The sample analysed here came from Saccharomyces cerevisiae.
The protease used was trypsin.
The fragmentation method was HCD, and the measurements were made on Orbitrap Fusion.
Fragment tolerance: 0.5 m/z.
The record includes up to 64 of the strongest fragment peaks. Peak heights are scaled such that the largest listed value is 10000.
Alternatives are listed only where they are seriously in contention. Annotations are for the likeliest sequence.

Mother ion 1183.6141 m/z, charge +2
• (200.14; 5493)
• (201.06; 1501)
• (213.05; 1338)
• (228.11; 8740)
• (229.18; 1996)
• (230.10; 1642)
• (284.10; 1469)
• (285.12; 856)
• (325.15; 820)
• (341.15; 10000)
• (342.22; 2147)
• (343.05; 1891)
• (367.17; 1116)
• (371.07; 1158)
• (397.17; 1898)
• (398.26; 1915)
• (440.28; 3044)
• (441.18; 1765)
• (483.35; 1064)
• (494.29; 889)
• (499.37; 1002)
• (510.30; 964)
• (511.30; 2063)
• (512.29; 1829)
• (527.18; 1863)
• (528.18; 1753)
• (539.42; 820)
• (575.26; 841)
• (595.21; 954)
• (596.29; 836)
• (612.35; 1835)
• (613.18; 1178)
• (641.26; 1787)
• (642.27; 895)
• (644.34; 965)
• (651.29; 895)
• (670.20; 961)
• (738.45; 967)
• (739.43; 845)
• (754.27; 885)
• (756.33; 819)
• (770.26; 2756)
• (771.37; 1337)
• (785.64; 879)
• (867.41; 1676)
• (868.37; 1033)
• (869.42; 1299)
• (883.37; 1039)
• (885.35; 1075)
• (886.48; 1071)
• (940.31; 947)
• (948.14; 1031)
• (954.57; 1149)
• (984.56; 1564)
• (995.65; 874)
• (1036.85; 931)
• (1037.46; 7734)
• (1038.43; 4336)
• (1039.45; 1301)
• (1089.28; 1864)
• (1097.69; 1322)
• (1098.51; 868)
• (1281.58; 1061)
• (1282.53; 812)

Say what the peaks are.
* 284.10 = y2
* 528.18 = y4
* 641.26 = y5
* 770.26 = y6
* 883.37 = y7
* 940.31 = y8
* 1037.46 = y9
* 1281.58 = y11
* 228.11 = b2
* 341.15 = b3
* 440.28 = b4
* 511.30 = b5
* 612.35 = b6
* 756.33 = b8
* 885.35 = b9
* 984.56 = b10
* 494.29 = b5-NH3
* 595.21 = b6-NH3
* 651.29 = b7-H2O
* 738.45 = b8-H2O
* 867.41 = b9-H2O
* 200.14 = a2
* 483.35 = a5
* 642.27 = y5 iso1
* 771.37 = y6 iso1
* 1038.43 = y9 iso1
* 1282.53 = y11 iso1

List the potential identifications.
NIIVATGSEVTPFPGIEIDEEK(+8.01) (confident)

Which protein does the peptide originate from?
Dihydrolipoyl dehydrogenase, mitochondrial (LPD1, P09624), residues 169 to 190.